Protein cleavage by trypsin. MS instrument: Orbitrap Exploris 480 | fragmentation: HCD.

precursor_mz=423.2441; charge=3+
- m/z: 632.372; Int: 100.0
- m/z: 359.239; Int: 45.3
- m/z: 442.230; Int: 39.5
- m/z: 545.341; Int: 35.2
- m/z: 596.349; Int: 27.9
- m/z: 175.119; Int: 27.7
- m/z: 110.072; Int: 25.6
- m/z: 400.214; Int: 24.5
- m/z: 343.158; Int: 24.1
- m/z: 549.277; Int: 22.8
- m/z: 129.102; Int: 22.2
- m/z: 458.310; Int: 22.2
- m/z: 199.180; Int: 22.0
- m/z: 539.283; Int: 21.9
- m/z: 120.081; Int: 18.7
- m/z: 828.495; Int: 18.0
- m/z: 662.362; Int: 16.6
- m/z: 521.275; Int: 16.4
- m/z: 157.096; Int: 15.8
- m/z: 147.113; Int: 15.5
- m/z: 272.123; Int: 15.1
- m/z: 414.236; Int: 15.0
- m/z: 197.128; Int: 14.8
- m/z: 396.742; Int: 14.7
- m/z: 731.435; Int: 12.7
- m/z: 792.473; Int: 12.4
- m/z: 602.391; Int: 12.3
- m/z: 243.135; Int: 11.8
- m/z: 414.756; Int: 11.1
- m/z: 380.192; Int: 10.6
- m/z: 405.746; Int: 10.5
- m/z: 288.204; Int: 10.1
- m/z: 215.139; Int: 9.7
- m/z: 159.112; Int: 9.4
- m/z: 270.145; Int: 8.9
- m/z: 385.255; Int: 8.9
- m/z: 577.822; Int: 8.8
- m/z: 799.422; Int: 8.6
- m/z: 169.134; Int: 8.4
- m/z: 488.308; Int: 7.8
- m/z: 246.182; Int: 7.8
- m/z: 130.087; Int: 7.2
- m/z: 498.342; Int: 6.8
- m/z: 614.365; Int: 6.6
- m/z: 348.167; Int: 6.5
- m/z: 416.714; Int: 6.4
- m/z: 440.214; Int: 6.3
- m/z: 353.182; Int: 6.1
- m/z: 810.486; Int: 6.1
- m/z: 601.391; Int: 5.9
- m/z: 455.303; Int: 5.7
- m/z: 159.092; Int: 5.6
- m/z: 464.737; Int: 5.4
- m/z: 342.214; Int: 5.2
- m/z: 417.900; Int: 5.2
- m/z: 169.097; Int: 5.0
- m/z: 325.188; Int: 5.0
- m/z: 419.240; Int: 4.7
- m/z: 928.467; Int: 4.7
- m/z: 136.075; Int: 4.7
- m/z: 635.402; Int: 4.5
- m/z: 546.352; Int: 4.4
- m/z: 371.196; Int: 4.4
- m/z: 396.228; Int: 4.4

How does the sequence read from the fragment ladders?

With m/z 423.2441 and charge 3+, the precursor has a neutral mass of 1266.710 Da.

Start at 19.018 (water plus a proton) and follow the y series from the C-terminus:
y1 175.119: +156.101 = R
y ion 549.277: +374.158 = an unread stretch
y ion 662.362: +113.085 = L/I
y ion 799.422: +137.060 = H
y ion 928.467: +129.045 = E
Going from the last y ion to the whole peptide (MH+): 339.25 = an unread stretch

These steps get as far as [gap 339.25]EHL[gap 374.158]R, leaving the gaps open. Each L may be isoleucine.

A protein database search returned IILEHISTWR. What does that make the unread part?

339.25 = IIL (calculated 339.252)
374.158 = STW (calculated 374.159)
Peptide mass: 1266.708 Da (calculated).

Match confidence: near certain, 99%
Peak identities:
imm. H 110.07
imm. W 159.09
y1 175.12
a2 199.18
int(LEH) 380.19
y6 2+ 400.21
y7 2+ 464.74
y8 2+ 521.28
y4 549.28
y9 2+ 577.82
y5 662.36
y6 799.42
y7 928.47